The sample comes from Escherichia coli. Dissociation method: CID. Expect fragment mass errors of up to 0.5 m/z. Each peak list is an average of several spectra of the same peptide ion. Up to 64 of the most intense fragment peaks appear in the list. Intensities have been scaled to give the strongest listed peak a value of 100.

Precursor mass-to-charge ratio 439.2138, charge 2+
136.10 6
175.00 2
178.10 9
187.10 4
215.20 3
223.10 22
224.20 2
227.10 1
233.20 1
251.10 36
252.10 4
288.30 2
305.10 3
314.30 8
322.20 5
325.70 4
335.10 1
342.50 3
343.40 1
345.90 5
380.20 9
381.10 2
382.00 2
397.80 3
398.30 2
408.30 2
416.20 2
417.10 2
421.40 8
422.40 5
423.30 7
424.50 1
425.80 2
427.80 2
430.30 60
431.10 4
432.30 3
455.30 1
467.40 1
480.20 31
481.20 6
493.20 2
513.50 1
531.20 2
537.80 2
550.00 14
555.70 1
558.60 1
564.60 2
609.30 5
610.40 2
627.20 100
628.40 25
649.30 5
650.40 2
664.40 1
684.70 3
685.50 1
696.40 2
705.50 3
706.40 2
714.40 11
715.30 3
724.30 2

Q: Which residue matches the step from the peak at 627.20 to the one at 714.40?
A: The peaks are 87.20 apart, matching serine (S) with residue mass 87.03.

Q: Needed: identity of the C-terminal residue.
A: Arginine (R)

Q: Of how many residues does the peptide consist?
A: Number of residues: 7.

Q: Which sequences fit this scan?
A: YSFGTFR 0.99

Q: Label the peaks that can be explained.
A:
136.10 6 unknown
175.00 2 unknown
178.10 9 unknown
187.10 4 unknown
215.20 3 unknown
223.10 22 a2
224.20 2 unknown
227.10 1 unknown
233.20 1 unknown
251.10 36 b2
252.10 4 unknown
288.30 2 unknown
305.10 3 unknown
314.30 8 y5^2
322.20 5 y2
325.70 4 unknown
335.10 1 unknown
342.50 3 unknown
343.40 1 unknown
345.90 5 unknown
380.20 9 b3-18
381.10 2 b3-18 isotope
382.00 2 unknown
397.80 3 unknown
398.30 2 b3
408.30 2 unknown
416.20 2 unknown
417.10 2 unknown
421.40 8 unknown
422.40 5 unknown
423.30 7 y3
424.50 1 unknown
425.80 2 unknown
427.80 2 unknown
430.30 60 precursor-18^2
431.10 4 unknown
432.30 3 unknown
455.30 1 unknown
467.40 1 unknown
480.20 31 y4
481.20 6 y4 isotope
493.20 2 unknown
513.50 1 unknown
531.20 2 unknown
537.80 2 unknown
550.00 14 unknown
555.70 1 unknown
558.60 1 unknown
564.60 2 unknown
609.30 5 y5-18
610.40 2 unknown
627.20 100 y5
628.40 25 unknown
649.30 5 unknown
650.40 2 unknown
664.40 1 unknown
684.70 3 unknown
685.50 1 unknown
696.40 2 y6-18
705.50 3 unknown
706.40 2 unknown
714.40 11 y6
715.30 3 y6 isotope
724.30 2 unknown

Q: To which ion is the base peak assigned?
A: The m/z 627.20 peak is y5, meaning the last 5 residues (FGTFR), charge 1+.